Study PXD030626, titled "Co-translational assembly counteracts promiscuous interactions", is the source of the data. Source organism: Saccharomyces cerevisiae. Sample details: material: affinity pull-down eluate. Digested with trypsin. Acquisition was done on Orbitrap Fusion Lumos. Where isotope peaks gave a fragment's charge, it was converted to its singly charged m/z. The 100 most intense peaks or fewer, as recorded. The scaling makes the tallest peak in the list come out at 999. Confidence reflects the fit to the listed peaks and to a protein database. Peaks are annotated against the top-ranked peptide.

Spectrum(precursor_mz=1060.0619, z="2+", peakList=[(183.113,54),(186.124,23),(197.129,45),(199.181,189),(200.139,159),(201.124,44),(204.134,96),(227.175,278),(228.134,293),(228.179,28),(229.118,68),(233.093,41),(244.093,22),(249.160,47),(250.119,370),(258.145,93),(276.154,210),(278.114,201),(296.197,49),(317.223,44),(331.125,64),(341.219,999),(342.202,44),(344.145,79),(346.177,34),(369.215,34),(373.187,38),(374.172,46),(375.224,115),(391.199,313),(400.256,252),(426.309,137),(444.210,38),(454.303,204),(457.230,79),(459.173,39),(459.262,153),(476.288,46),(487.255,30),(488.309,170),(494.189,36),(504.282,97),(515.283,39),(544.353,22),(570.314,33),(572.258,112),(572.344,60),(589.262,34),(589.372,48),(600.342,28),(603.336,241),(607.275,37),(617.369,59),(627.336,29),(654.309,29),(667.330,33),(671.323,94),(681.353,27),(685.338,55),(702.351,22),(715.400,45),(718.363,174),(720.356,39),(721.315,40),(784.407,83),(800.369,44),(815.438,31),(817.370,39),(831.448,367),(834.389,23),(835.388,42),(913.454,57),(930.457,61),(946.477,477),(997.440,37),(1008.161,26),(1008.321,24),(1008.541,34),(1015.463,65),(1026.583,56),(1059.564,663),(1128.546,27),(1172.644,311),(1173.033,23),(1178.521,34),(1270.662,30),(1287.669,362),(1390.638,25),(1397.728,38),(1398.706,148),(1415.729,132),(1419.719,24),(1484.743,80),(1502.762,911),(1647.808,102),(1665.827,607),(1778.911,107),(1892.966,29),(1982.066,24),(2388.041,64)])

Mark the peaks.
y2 +EK	276.154
y3 +V	375.224
y4 +L	488.309
y5 +D	603.336
y6 +D	718.363
y7 +L	831.448
y8 +D	946.477
y10 +IL	1172.644
y11 +D	1287.669
y12 +Q	1415.729
y13 +S	1502.762
y14 +Y	1665.827
y15 +L	1778.911
y16 +N	1892.966
b2 +IL	227.175
b3 +N	341.219
b4 +L	454.303
b5 +Y	617.369
y2-H2O	258.145
y12-H2O	1397.728
y12-NH3	1398.706
y13-H2O	1484.743
y14-H2O	1647.808
b5-NH3	600.342
b7-NH3	815.438
b8-NH3	930.457
b11-H2O	1270.662
a2	199.181
a4	426.309
a5	589.372
internal-LN-CO	200.139
internal-DI-CO	201.124
internal-LN	228.134
internal-DI	229.118
internal-QD	244.093
internal-SQD	331.125
internal-DIL	342.202
internal-DLD	344.145
internal-NLY	391.199
internal-SQDI	444.210
internal-DILD	457.230
internal-DLDD	459.173
internal-YSQD	494.189
internal-LNLY	504.282
b2 isotope	228.179

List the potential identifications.
ILNLYSQDILDLDDLVEK
Confidence in the match: 99%

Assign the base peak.
The ion at m/z 341.219 is b3, corresponding to the first 3 residues (ILN), charge 1+.

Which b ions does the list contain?
b2, b3, b4 and b5.

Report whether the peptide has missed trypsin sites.
The peptide contains none.

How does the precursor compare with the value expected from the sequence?
The mass error is -0.2 ppm, as the calculated m/z is 1060.0621.